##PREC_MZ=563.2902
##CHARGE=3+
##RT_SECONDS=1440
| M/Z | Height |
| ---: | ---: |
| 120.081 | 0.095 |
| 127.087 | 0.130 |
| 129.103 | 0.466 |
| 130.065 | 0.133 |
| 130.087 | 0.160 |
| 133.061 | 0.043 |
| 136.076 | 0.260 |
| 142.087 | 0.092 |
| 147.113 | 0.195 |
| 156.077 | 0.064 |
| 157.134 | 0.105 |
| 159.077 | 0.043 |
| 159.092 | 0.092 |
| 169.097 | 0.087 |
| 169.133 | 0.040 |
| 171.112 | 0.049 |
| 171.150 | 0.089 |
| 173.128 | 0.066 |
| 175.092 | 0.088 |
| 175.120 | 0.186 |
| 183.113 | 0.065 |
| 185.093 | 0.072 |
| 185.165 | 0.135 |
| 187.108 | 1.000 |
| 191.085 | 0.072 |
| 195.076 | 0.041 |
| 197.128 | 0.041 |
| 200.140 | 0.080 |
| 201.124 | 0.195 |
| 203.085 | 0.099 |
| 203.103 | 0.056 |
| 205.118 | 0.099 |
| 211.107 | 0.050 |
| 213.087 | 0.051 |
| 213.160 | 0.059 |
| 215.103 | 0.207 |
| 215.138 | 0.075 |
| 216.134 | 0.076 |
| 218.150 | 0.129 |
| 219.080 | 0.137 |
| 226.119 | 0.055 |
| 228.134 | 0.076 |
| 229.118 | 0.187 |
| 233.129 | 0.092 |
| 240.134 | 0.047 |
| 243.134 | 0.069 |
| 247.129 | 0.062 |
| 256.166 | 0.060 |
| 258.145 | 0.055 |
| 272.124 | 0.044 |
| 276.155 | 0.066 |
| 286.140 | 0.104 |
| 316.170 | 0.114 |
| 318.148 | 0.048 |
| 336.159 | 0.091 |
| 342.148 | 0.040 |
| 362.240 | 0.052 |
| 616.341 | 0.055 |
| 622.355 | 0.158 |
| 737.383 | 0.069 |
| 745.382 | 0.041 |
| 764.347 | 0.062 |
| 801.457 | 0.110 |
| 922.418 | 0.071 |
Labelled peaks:
129.103  y1-H2O
130.087  y1-NH3
147.113  y1
187.108  a2
200.140  y2-H2O
201.124  y2-NH3
215.103  b2
218.150  y2
256.166  int AAI
258.145  a3
286.140  b3
616.341  y6
737.383  y14 2+
745.382  y7
What it could be:
* DVAAIETDKEGVQNAK (80%)

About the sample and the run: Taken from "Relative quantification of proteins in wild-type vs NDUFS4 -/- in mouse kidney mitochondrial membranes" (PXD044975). This one is from Mus musculus. Conditions of this sample: material: kidney mitochondrial membranes; genotype: Ndufs4 knockout (-/-); health: Leigh syndrome model; time: age 4-5 weeks. enzyme=trypsin. Acquired on Q Exactive HF with HCD.